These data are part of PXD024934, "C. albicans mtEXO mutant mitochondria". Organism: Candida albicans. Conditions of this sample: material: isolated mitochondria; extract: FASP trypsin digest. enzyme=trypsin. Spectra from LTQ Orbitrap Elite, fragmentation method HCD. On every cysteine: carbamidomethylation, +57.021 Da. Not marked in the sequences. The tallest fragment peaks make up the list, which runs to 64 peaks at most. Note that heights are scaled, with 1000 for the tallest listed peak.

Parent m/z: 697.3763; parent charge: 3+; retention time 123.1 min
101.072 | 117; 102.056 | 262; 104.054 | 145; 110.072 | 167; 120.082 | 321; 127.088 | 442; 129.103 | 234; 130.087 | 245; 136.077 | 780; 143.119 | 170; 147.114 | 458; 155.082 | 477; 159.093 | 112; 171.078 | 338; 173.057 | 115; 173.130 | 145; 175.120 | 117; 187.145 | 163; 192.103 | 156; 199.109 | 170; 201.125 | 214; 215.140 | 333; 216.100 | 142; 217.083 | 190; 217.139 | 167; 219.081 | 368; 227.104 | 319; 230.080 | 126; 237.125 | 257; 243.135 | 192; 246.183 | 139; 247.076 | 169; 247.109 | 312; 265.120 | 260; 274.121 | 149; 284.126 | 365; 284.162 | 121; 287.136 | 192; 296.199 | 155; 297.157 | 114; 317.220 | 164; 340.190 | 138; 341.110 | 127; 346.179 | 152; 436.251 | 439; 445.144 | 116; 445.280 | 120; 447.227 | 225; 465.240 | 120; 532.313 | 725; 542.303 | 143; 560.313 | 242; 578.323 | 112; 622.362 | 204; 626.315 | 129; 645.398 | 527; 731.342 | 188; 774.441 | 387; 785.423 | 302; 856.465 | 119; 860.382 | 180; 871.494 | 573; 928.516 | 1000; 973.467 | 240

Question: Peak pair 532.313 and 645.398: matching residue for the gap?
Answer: The observed gap, 113.085, agrees with the residue mass of leucine or isoleucine (L/I), 113.084.

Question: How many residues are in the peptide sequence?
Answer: Residue count: 20.

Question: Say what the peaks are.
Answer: 147.114 [y1]; 246.183 [y2]; 317.220 [y3]; 445.280 [y4]; 532.313 [y5]; 645.398 [y6]; 774.441 [y7]; 871.494 [y8]; 436.251 [y8²⁺]; 928.516 [y9]; 265.120 [b2]; 465.240 [b4]; 578.323 [b5]; 129.103 [y1-H2O]; 130.087 [y1-NH3]; 247.109 [b2-H2O]; 346.179 [b3-H2O]; 447.227 [b4-H2O]; 560.313 [b5-H2O]; 237.125 [a2]; 127.088 [internal GP-CO]; 155.082 [internal GP]; 173.057 [internal GD]; 173.130 [internal TV-CO]; 187.145 [internal TL-CO]; 199.109 [internal PE-CO]; 201.125 [internal TV]; 215.140 [internal TL]; 216.100 [internal SQ]; 227.104 [internal PE]; 230.080 [internal GDG]; 243.135 [internal IE]; 284.126 [internal GPE]; 287.136 [internal SQA]; 340.190 [internal PEI]; 626.315 [internal PEISQA]; 101.072 [immonium Q]; 102.056 [immonium E]; 136.077 [immonium Y]

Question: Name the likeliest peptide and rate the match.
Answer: YTVTLIEGDGIGPEISQAVK (99%)

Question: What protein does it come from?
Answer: Isocitrate dehydrogenase [NAD] subunit 2, mitochondrial (IDH2, A0A1D8PGS5), residues 38 to 57.

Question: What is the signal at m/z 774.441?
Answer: m/z 774.441 represents y7, namely the last 7 residues (EISQAVK), charge 1+.

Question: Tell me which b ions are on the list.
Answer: b2, b4 and b5.